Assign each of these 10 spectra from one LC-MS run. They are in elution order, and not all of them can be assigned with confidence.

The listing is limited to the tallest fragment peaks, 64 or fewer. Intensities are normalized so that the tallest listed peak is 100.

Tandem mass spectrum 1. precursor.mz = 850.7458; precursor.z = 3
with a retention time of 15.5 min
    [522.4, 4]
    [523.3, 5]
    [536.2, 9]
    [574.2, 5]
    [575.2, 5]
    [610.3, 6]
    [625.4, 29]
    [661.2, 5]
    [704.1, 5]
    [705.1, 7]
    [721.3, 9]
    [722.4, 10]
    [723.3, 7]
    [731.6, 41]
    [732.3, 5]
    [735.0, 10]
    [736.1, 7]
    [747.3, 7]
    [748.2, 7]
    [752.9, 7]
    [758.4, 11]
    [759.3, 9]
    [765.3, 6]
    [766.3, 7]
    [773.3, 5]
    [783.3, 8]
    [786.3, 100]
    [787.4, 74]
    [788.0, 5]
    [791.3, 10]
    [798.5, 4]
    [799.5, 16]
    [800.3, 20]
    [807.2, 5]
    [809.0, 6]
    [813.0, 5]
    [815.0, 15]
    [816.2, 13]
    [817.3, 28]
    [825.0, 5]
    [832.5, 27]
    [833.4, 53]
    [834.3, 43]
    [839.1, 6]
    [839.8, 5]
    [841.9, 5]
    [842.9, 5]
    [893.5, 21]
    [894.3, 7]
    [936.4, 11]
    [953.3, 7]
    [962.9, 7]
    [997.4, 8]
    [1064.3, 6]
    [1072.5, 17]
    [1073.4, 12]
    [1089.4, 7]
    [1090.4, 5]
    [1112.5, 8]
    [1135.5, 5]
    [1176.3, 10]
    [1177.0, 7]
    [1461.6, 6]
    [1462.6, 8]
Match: QAQTQAHPQVPTQAQSQEQTSEK
Match confidence: 0.90
Modifications: none
Chemical formula: C104H168N34O41
Theoretical neutral mass: 2549.2106 Da
Taxon: Mus musculus
Order not fixed by the main ion series: Q1-A2, T4-Q5, A6-H7, P8-V10, P11-Q13, A14-Q15, S16-Q17, E18-K23
Ion assignments: 575.2 is y5-NH3, 610.3 is b6-H2O, 721.3 is y6, 722.4 is y13-H2O 2+, 731.6 is y13 2+, 735.0 is b14-H2O 2+, 747.3 is b7-H2O, 765.3 is b7, 893.5 is y16 2+, 936.4 is y8, 997.4 is y18 2+, 1072.5 is b10-NH3, 1073.4 is b10-NH3 isotope, 1089.4 is b10, 1090.4 is b10 isotope, 1112.5 is y20 2+, 1135.5 is y10, 1176.3 is y21 2+, 1461.6 is y13

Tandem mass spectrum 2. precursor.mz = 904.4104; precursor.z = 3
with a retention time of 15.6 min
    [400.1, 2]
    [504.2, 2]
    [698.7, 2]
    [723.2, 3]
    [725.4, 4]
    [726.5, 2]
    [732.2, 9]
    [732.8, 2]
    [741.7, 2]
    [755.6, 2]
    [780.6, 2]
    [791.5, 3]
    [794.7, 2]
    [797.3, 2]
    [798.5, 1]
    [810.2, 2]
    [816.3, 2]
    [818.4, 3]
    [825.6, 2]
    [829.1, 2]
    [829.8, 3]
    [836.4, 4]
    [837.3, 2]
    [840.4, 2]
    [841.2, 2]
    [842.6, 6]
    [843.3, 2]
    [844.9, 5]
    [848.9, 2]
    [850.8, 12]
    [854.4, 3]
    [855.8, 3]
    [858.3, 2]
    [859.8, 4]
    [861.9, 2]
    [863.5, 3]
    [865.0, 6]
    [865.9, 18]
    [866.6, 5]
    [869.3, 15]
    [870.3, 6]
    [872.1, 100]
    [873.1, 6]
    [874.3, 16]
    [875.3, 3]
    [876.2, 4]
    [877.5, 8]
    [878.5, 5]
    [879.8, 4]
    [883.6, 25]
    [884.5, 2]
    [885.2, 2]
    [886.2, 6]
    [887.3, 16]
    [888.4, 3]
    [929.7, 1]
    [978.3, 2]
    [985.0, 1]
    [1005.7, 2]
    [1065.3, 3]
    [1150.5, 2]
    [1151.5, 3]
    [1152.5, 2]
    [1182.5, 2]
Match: KSDFEVFDALKLDSM[Oxidation]ESSETSC[Propionamide]R
Match confidence: 0.90
Modifications: oxidation on M15 and propionamide on C22
Chemical formula: C113H179N29O44S2
Theoretical neutral mass: 2710.2102 Da
Taxon: Mus musculus
Order not fixed by the main ion series: K1-L10, K11-M15, S17-R23
Ion assignments: 780.6 is y13 2+, 836.4 is b7-NH3, 837.3 is b7-NH3 isotope, 840.4 is y7, 872.1 is b15 2+

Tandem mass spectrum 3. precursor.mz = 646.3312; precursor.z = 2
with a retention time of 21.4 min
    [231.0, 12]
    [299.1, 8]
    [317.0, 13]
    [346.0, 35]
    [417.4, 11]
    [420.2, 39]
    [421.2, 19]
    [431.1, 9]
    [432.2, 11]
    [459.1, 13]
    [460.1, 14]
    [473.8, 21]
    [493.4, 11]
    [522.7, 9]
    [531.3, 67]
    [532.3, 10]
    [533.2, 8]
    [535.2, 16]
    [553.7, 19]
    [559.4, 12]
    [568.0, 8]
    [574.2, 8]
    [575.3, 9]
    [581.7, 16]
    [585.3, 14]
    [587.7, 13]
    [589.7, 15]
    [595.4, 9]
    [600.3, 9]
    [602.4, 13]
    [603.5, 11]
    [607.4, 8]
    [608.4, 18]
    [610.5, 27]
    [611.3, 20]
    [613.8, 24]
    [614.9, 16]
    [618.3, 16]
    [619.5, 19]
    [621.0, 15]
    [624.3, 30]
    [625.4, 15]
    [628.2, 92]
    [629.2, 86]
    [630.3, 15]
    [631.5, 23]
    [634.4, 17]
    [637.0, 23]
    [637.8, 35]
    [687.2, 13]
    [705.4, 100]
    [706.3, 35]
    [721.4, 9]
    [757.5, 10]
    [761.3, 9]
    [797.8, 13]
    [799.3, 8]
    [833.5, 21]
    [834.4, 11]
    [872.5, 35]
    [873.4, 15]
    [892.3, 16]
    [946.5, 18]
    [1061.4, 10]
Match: TEDLKGIDC[Propionamide]VK
Match confidence: 0.99
Modifications: propionamide on C9
Chemical formula: C54H94N14O20S
Theoretical neutral mass: 1290.6490 Da
Taxon: Mus musculus
Order not fixed by the main ion series: T1-E2, G6-I7, C9-K11
Ion assignments: 231.0 is b2, 346.0 is b3, 417.4 is y7 2+, 420.2 is y3, 459.1 is b4, 473.8 is y8 2+, 531.3 is y9 2+, 535.2 is y4, 705.4 is y6, 706.3 is y6 isotope, 757.5 is b7, 833.5 is y7, 834.4 is y7 isotope, 872.5 is b8, 873.4 is b8 isotope, 946.5 is y8

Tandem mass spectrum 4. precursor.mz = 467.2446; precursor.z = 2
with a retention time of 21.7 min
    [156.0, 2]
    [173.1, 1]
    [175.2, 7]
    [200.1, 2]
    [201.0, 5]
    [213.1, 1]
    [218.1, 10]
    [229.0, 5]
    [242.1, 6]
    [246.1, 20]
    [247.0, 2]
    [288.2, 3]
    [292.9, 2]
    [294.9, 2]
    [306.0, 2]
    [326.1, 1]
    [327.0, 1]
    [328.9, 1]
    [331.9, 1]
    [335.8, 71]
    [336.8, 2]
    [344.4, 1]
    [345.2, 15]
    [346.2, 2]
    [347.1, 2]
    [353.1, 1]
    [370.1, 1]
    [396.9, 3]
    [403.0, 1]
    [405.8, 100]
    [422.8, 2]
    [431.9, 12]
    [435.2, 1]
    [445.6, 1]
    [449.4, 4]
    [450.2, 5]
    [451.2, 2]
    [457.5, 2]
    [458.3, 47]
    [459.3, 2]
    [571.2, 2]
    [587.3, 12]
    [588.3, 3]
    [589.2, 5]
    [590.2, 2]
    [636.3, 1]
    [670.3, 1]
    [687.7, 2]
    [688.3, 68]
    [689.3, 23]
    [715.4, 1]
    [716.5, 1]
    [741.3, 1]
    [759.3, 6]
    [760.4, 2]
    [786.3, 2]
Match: AC[Propionamide]TELGIR
Match confidence: 0.99
Modifications: propionamide on C2
Chemical formula: C38H68N12O13S
Theoretical neutral mass: 932.4750 Da
Order not fixed by the main ion series: E4-L5
Ion assignments: 175.2 is y1, 218.1 is a2, 229.0 is b2-NH3, 246.1 is b2, 288.2 is y2, 335.8 is y6-H2O 2+, 345.2 is y3, 431.9 is y7 2+, 587.3 is y5, 588.3 is y5 isotope, 589.2 is b5, 590.2 is b5 isotope, 688.3 is y6, 689.3 is y6 isotope, 759.3 is b7, 760.4 is b7 isotope

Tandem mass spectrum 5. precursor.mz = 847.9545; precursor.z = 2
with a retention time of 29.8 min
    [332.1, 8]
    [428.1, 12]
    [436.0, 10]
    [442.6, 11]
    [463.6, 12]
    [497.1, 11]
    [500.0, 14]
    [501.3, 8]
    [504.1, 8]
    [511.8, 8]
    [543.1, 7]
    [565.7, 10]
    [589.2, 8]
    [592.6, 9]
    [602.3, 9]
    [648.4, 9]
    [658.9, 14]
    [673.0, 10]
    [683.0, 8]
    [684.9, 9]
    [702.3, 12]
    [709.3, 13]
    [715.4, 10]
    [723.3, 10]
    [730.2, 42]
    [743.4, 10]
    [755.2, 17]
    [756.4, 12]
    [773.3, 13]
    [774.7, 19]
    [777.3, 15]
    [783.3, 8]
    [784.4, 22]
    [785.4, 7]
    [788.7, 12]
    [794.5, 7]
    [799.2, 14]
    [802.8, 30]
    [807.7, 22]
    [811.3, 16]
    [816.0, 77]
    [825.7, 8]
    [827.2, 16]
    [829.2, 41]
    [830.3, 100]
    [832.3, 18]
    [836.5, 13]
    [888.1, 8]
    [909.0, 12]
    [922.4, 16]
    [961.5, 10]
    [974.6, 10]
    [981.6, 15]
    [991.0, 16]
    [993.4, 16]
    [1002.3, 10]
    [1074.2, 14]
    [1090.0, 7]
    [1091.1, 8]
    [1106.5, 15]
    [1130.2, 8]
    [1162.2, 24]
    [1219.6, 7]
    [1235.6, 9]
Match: KEM[Oxidation]ALLAGATSATSSIK
Match confidence: 0.99
Modifications: oxidation on M3
Chemical formula: C71H127N19O26S
Theoretical neutral mass: 1693.8920 Da
Taxon: Mus musculus
Order not fixed by the main ion series: K1-A4, S11-K17
Ion assignments: 589.2 is b5, 702.3 is b6, 755.2 is b7-H2O, 773.3 is b7, 777.3 is y8-NH3, 794.5 is y8, 830.3 is b8, 922.4 is y10, 993.4 is y11, 1002.3 is b10, 1106.5 is y12, 1219.6 is y13

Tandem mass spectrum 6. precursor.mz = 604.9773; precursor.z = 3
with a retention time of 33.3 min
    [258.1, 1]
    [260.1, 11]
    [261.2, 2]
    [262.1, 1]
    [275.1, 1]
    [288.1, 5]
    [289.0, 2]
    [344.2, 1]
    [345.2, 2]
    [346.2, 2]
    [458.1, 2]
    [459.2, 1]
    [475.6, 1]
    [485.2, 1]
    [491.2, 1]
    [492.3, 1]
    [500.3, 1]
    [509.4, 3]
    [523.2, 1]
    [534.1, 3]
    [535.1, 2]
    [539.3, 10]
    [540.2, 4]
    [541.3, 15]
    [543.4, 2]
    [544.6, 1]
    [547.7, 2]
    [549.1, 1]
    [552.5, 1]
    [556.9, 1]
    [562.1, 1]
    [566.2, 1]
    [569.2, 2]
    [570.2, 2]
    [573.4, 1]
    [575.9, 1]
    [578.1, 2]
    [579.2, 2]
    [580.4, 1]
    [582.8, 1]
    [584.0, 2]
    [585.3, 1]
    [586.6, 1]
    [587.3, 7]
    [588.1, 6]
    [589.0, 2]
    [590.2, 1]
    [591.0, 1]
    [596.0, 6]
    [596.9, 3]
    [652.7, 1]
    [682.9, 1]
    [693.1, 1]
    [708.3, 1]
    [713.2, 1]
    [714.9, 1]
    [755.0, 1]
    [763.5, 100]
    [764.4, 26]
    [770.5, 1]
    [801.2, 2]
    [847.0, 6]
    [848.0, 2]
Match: C[Propionamide]IPALDSLKPANEDQK
Match confidence: 0.90
Modifications: propionamide on C1
Chemical formula: C77H129N21O27S
Theoretical neutral mass: 1811.9087 Da
Taxon: Mus musculus
Order not fixed by the main ion series: C1-I2, P3-K9, P10-K16
Ion assignments: 260.1 is a2 or y4 2+, 288.1 is b2, 509.4 is y14 3+, 541.3 is a5 or y15-H2O 3+, 763.5 is y14 2+, 801.2 is y7

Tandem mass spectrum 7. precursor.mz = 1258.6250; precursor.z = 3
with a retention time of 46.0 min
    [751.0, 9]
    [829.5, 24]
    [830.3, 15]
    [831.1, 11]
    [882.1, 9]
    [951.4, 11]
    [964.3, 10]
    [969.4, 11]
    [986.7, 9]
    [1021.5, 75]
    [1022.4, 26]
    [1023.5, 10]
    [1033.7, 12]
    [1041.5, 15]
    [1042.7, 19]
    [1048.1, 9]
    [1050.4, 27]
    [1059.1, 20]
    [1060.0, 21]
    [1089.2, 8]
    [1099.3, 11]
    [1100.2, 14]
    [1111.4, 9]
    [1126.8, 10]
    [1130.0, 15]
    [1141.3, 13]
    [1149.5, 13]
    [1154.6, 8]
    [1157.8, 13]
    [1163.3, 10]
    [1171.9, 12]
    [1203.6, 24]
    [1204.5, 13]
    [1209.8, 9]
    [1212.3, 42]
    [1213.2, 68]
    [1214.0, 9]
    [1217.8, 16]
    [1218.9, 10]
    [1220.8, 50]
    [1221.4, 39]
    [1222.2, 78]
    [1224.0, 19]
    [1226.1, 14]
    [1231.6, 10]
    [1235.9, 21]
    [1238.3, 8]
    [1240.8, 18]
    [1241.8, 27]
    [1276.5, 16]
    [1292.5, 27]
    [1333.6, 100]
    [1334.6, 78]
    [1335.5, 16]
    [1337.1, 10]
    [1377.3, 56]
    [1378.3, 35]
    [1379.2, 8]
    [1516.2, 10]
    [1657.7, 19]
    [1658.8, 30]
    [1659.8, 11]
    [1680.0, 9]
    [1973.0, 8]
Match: QAQTQTSPEHLAPQQDQVEPQVPSQPPWQLQPR
Match confidence: 0.60
Ion assignments: 829.5 is y14 2+, 1021.5 is y8, 1022.4 is y8 isotope, 1059.1 is b19 2+, 1149.5 is y9, 1220.8 is b22 2+, 1241.8 is y21 2+, 1292.5 is b12, 1333.6 is y11, 1334.6 is y11 isotope, 1377.3 is b25 2+, 1657.7 is y14

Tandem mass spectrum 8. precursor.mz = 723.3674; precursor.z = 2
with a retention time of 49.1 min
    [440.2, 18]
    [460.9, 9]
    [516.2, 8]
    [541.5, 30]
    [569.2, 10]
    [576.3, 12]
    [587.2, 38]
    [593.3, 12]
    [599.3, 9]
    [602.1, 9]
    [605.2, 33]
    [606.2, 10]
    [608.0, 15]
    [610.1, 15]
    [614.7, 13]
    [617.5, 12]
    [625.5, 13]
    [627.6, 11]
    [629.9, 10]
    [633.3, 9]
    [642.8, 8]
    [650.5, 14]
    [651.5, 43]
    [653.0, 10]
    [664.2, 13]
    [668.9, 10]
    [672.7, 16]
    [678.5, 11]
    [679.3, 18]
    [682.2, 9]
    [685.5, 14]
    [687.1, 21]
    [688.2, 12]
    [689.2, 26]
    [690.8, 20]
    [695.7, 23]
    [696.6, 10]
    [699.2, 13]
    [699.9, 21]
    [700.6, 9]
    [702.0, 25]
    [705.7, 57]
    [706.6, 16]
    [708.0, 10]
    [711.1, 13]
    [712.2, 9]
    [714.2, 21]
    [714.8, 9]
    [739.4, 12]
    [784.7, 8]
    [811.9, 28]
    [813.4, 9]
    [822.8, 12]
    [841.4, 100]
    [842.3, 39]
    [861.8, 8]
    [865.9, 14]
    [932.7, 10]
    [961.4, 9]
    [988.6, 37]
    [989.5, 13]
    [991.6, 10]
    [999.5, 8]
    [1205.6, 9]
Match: SGPDTFPVEVLER
Match confidence: 0.90
Modifications: none
Chemical formula: C64H100N16O22
Theoretical neutral mass: 1444.7198 Da
Taxon: Mus musculus
Order not fixed by the main ion series: S1-G2, P3-T5, P7-E9, V10-R13
Ion assignments: 440.2 is b5-H2O, 516.2 is y4, 587.2 is b6-H2O, 605.2 is b6, 606.2 is b6 isotope, 651.5 is y11 2+, 714.2 is prec-H2O 2+, 841.4 is y7, 842.3 is y7 isotope, 988.6 is y8, 989.5 is y8 isotope

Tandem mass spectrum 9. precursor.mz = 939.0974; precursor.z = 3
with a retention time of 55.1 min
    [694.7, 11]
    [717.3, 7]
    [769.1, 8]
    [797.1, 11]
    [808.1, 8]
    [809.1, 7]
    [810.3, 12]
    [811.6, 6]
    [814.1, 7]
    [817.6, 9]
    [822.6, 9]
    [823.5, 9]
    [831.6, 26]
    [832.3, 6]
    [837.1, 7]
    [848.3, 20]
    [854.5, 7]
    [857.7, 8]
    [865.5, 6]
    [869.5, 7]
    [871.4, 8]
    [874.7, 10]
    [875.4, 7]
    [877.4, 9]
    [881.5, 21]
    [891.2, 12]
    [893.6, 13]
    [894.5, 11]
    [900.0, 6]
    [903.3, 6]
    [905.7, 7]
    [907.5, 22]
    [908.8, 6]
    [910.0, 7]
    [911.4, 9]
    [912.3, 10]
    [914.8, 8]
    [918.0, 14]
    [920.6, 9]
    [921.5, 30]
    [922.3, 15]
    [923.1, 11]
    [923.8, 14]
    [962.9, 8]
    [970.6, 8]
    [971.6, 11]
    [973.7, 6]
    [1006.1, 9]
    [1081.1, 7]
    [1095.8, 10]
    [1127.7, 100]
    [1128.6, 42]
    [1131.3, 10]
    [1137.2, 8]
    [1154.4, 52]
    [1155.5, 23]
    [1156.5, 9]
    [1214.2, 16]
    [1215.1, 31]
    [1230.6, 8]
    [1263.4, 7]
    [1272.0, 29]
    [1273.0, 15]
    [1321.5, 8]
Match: SSVNC[Propionamide]PFSSQDM[Oxidation]KYPSPFFVFGEK
Match confidence: 0.90
Modifications: propionamide on C5 and oxidation on M12
Chemical formula: C128H183N29O39S2
Theoretical neutral mass: 2814.2669 Da
Taxon: Mus musculus
Order not fixed by the main ion series: P6-Q10, M12-Y14, P15-S16, P17-K24
Ion assignments: 797.1 is y13 2+, 810.3 is y20 3+, 831.6 is b14 2+, 848.3 is y21 3+, 854.5 is y14 2+, 970.6 is y8, 1127.7 is y19 2+, 1154.4 is y10, 1155.5 is y10 isotope, 1272.0 is y21 2+, 1321.5 is y22 2+

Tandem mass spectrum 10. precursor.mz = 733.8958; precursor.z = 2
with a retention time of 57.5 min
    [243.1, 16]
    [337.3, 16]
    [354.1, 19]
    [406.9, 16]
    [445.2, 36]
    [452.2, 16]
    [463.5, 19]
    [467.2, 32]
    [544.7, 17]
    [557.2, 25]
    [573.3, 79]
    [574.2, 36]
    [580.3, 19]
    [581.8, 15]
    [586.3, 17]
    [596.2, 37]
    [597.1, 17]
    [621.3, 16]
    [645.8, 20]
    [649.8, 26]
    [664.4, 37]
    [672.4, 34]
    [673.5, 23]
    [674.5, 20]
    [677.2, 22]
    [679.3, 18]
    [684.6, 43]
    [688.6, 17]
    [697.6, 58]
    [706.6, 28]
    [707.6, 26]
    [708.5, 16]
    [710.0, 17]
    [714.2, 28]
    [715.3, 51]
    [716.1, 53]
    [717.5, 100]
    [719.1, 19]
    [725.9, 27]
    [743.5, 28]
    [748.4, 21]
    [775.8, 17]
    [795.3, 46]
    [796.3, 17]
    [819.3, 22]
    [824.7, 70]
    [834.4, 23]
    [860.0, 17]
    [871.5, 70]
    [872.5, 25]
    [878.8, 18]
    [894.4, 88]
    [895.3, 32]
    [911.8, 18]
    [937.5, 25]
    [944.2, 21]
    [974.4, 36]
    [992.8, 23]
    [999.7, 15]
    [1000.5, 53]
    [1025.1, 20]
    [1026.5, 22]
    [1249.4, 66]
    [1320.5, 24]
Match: [Gln->pyro-Glu]-QIELEQAVQNIAK
Match confidence: 0.99
Modifications: cyclisation to pyroglutamate on the N-terminus
Chemical formula: C64H107N17O22
Theoretical neutral mass: 1465.7777 Da
Taxon: Mus musculus
Order not fixed by the main ion series: Q1-E3, N10-K13
Ion assignments: 354.1 is b3, 445.2 is y4, 467.2 is b4, 573.3 is y5, 574.2 is y5 isotope, 596.2 is b5, 597.1 is b5 isotope, 672.4 is y6, 743.5 is y7, 795.3 is b7, 796.3 is b7 isotope, 871.5 is y8, 872.5 is y8 isotope, 894.4 is b8, 895.3 is b8 isotope, 1000.5 is y9

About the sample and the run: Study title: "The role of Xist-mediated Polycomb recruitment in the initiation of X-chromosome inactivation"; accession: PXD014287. The analysed material came from Mus musculus. The sample: strain: male embryonic stem cells, Xist-TetOP; material: differentiating embryonic stem cells; treatment: doxycycline (Xist induction); dose: 1.5 µg/ml; time: day 3 of differentiation; medium: LIF withdrawal differentiation medium (DMEM, 10% FBS); extract: Xist ChIRP pull-down, SDS-PAGE separated. The peptides come from proteins digested with trypsin. Source instrument: LTQ Orbitrap Velos. Fragment tolerance: 0.5 m/z.